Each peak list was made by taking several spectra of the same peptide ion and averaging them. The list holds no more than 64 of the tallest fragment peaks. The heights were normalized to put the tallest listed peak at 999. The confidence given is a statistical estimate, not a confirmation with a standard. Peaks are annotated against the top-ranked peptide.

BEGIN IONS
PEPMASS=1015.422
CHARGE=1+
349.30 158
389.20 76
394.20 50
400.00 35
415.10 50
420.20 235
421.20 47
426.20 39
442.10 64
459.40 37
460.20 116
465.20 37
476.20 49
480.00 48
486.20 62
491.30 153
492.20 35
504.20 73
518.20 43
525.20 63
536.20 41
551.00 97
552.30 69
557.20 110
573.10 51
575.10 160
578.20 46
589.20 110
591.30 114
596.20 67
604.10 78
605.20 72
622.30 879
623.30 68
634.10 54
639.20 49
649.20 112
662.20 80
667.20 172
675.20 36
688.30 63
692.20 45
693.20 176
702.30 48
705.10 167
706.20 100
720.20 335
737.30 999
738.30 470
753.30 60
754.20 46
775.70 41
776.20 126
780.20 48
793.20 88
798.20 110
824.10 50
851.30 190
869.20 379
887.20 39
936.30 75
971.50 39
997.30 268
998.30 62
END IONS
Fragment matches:
349.30: y3
420.20: y4
491.30: y5
622.30: y6
737.30: y7
667.20: b6
869.20: b8
578.20: b5-H2O
649.20: b6-H2O
720.20: b7-H2O
851.30: b8-H2O
997.30: precursor-H2O
421.20: y4 iso1
492.20: y5 iso1
623.30: y6 iso1
Sequences that fit:
* YDDMAAAMK: 0.99
Modified residues: none
Monoisotopic mass: 1014.4151 Da
Order taken from the database: Y1-D2, A7-M8

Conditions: Taxonomy: Rattus norvegicus. Fragmentation was done with CID. The fragment scans are low resolution (about ±0.5 m/z).